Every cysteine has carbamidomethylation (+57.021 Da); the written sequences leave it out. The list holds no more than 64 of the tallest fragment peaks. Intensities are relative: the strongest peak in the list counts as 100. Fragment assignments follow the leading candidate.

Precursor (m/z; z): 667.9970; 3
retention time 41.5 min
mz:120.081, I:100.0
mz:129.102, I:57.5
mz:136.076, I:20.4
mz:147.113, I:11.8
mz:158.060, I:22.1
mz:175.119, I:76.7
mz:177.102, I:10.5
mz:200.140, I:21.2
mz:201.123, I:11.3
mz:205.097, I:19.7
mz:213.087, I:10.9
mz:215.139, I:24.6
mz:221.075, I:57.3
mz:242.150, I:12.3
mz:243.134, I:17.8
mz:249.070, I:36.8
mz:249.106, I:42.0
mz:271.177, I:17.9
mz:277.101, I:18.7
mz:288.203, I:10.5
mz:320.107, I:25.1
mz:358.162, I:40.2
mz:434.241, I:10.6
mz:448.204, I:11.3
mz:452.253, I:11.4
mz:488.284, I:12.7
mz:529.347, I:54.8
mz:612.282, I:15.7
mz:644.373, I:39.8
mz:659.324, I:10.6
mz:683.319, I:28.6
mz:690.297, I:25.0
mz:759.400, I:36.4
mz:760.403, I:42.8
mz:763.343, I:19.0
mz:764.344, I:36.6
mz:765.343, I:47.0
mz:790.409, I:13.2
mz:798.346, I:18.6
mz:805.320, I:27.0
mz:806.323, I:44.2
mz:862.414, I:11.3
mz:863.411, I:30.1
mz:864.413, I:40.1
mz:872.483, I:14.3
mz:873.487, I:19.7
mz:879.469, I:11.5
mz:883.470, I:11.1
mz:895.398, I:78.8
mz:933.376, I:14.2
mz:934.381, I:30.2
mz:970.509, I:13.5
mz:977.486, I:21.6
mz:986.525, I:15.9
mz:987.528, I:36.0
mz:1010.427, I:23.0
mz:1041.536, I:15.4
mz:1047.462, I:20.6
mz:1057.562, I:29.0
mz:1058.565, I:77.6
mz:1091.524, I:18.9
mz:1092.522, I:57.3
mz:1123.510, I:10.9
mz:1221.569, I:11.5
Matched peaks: 120.08 = imm F, 129.10 = y1-H2O, 136.08 = imm Y, 147.11 = y1, 177.10 = a2, 200.14 = y2-H2O, 201.12 = y2-NH3, 205.10 = b2, 242.15 = int(GIA), 271.18 = int(AAK), 434.24 = y4-H2O, 448.20 = y8++, 452.25 = y4, 612.28 = y5, 683.32 = y6, 798.35 = y7, 879.47 = b8, 895.40 = y8, 1010.43 = y9, 1123.51 = y10
What it could be:
1. FGIAAKYQIDPDACFSAK, probability 99%
Mods: only the fixed ones
Elemental formula: C91H136N22O27S
Precursor mass error: +1.3 ppm
Explained intensity: 28%
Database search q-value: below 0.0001
From protein: Non-selective voltage-gated ion channel VDAC1 (VDAC1, P21796)
Protein's organism: Homo sapiens
Measured neutral mass: 2000.969 Da
Residues whose order the peaks leave open: F1-G2, I3-Q8, F15-A17

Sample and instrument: The specimen is from Homo sapiens. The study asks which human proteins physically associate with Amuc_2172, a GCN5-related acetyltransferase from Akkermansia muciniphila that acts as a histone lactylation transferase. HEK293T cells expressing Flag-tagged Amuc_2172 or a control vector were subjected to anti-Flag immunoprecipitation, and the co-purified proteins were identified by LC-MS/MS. The protein sample was treated with trypsin for digestion. The fragmentation method was HCD, and the measurements were made on Orbitrap Fusion Lumos.